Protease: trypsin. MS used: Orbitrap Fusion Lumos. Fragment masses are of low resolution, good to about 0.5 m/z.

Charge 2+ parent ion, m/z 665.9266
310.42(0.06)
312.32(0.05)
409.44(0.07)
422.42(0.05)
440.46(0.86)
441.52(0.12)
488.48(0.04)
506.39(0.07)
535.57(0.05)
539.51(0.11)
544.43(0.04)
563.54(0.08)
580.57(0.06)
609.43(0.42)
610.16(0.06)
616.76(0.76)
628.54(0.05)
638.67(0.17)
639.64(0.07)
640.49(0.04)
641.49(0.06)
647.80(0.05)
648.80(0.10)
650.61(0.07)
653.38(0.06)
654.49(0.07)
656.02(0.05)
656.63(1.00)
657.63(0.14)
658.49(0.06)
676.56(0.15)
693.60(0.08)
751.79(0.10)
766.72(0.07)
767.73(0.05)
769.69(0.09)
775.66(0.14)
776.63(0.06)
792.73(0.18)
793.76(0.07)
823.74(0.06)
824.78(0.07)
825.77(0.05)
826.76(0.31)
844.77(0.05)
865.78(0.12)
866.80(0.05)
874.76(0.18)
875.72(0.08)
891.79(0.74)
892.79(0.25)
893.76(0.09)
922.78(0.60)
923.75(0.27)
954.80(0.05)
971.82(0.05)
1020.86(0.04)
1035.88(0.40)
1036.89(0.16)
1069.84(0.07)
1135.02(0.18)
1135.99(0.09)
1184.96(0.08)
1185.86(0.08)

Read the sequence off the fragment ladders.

Precursor: m/z 665.9266; charge: 2+; neutral mass: 1329.839 Da.

The y ladder begins at 19.018 (water plus a proton) and is read from the C-terminus:
y? 440.46: +421.44 = a gap, not read here
y? 539.51: +99.05 = V
y? 638.67: +99.16 = V
y? 751.79: +113.12 = L/I
y? 865.78: +113.99 = N
y? 922.78: +57.00 = G
y? 1035.88: +113.10 = L/I
y? 1135.02: +99.14 = V
Taking the last y ion from MH+ leaves 195.83 = a gap consistent with P + V

b series, reading in from the N-terminus, initial value a proton (1.007):
b? 409.44: +408.43 = a gap, not read here
b? 580.57: +171.13 = a gap consistent with G + N
b? 693.60: +113.03 = L/I
b? 792.73: +99.13 = V
b? 891.79: +99.06 = V
b? 1184.96: +293.17 = a gap consistent with H + R
From the last b ion to the whole peptide (MH+, less water): 127.88 = K/Q

Putting the steps together: <195.83>VLGNLVV<293.17>(K/Q). This is not a full sequence. I and L are not distinguished.

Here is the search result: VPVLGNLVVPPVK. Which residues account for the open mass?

VP weighs 196.121, for the gap of 195.83.
PPV weighs 293.174, for the gap of 293.17.
Calculated mass 1329.838 Da; observed 1329.839 Da.

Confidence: confident, 99%
Peak annotations:
- parent-H2O++, 656.63
- y4, 440.46
- y12++, 616.76
- b9, 891.79
- y9, 922.78
- y10, 1035.88
- y9 isotope, 923.75
- b9 isotope, 892.79
- y11, 1135.02
- b8, 792.73
- b9-NH3, 874.76
- y6, 638.67
- y10 isotope, 1036.89
- b7-NH3, 676.56
- b8-NH3, 775.66
- y8, 865.78
- y4 isotope, 441.52
- y5, 539.51
- y7, 751.79
- y11 isotope, 1135.99
- b7, 693.60
- b6-NH3, 563.54
- b12, 1184.96
- b9-NH3 isotope, 875.72
- y6 isotope, 639.64
- b4, 409.44
- b8 isotope, 793.76
- b6, 580.57
- b8-NH3 isotope, 776.63
- y4-H2O, 422.42
- y8 isotope, 866.80
- b10-NH3, 971.82